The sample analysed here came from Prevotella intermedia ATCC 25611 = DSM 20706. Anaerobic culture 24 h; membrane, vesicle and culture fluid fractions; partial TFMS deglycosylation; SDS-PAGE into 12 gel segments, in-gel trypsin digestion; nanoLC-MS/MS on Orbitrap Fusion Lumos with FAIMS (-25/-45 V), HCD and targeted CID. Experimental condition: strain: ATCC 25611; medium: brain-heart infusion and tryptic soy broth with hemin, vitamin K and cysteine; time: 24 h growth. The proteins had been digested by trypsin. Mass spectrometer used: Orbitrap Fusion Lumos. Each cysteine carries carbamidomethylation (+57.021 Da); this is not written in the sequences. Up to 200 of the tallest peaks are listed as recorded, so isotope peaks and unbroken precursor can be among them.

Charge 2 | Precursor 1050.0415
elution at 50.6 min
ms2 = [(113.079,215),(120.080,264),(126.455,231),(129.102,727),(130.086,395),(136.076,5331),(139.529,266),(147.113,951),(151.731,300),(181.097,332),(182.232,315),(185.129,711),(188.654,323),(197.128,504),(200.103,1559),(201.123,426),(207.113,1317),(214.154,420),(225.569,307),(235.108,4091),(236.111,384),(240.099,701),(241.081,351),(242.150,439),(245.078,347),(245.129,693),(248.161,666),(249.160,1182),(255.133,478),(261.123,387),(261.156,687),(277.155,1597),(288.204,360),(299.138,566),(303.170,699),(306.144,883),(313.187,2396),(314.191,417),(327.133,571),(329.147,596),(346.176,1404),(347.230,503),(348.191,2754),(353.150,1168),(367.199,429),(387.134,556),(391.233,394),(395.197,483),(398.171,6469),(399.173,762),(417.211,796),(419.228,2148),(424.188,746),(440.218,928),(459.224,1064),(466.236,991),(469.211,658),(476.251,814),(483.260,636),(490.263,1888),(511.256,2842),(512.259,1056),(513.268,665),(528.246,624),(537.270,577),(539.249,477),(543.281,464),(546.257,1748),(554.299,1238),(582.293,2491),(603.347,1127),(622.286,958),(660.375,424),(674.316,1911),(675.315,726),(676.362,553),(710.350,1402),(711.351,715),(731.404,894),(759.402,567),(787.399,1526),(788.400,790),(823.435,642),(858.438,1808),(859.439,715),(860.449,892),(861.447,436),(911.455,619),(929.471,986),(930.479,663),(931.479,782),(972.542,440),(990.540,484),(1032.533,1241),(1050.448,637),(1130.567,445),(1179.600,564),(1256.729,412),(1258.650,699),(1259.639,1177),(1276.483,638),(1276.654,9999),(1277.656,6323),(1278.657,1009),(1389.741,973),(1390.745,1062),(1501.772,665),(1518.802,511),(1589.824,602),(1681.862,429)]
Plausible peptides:
* AYYLAQIPFTAEQLAASNK, 0.99
Error: -2.4 ppm | Bonds covered: 17 of 18 | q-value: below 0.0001 | Stretches of unproven order: A1-Y2
Annotated peaks:
  1276.654 y12
  398.171 b3
  1277.656 y12 M+1
  136.076 immonium Y
  235.108 b2
  511.256 b4
  348.191 y3
  582.293 b5
  313.187 internal LAQ
  419.228 y4
  674.316 internal PFTAEQ
  490.263 y5
  546.257 internal PFTAE
  277.155 internal YL
  200.103 internal AQ
  346.176 internal PFT
  710.350 b6
  207.113 a2
  1032.533 y10
  554.299 a5
  249.160 internal YL-CO
  603.347 y6
  1390.745 y13 M+1
  512.259 b4 M+1
  1278.657 y12 M+2
  1389.741 y13
  147.113 y1
  440.218 internal YYL
  731.404 y7
  860.449 y8
  476.251 internal YLAQ
  417.211 internal PFTA
  931.479 y9
  399.173 b3 M+1
  129.102 y1-H2O
  675.315 internal PFTAEQ M+1
  711.351 b6 M+1
  185.129 internal LA
  1258.650 y12-H2O
  245.129 internal PF
  261.156 y2
  513.268 b4 M+2
  823.435 b7
  483.260 a4
  329.147 internal AEQ
  327.133 internal YY
  759.402 y14++
  299.138 internal YY-CO
  1179.600 y11
  242.150 internal QI
  861.447 y8 M+1
  214.154 internal QI-CO
  314.191 internal LAQ M+1
  130.086 y1-NH3
  236.111 b2 M+1
  120.080 immonium F